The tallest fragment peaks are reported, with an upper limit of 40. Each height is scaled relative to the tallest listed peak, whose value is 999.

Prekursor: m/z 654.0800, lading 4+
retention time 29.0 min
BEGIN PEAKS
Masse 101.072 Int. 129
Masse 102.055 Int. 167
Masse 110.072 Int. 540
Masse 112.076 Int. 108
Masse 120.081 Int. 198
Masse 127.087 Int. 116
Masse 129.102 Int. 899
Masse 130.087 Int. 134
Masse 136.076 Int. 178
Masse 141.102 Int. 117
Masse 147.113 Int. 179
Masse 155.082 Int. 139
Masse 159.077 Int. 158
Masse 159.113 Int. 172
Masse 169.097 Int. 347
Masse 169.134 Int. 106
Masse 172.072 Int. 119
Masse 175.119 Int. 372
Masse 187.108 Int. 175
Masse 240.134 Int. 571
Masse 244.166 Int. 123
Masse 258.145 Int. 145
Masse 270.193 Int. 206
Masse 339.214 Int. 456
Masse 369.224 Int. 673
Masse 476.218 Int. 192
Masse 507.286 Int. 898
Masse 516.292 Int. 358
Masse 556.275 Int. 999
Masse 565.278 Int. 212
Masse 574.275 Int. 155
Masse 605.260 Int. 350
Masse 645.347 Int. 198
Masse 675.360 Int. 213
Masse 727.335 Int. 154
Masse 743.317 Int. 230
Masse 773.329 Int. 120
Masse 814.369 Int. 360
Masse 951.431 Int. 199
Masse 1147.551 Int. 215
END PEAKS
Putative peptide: VSAAPGPADQKTETLPVHSTSYSNR (highly likely, 90%)
Mods: none | Molecular formula: C111H177N33O40 | Monoisotopic mass: 2612.2831 Da | Mass error: +3.0 ppm | Explained intensity: 38% | Protein match: Centrosome-associated protein ALMS1 (ALMS1, Q8TCU4) | Protein positions: 1644-1668 | Observed mass: 2612.291 Da | Stretches of unproven order: V1-S2, A4-L15, P16-V17, T20-N24
Peak assignments: b3-H2O at 240.134; H immonium at 110.072; y1 at 175.119; y7 at 814.369; b2-H2O at 169.097; y10 at 1147.551; y10-H2O^2+ at 565.278; y8 at 951.431; y8^2+ at 476.218; Y immonium at 136.076; b2 at 187.108; a2 at 159.113; E immonium at 102.055; y10^2+ at 574.275; y6 at 727.335; b3 at 258.145; Q immonium at 101.072

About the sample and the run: The sample is from Homo sapiens. Recorded for this sample: material: peripheral blood mononuclear cells; treatment: inflammatory stimulation plus dexamethasone; extract: nuclear proteins; method: Q Exactive LC-MS/MS. Proteins were cut into peptides with trypsin. Acquired with HCD fragmentation.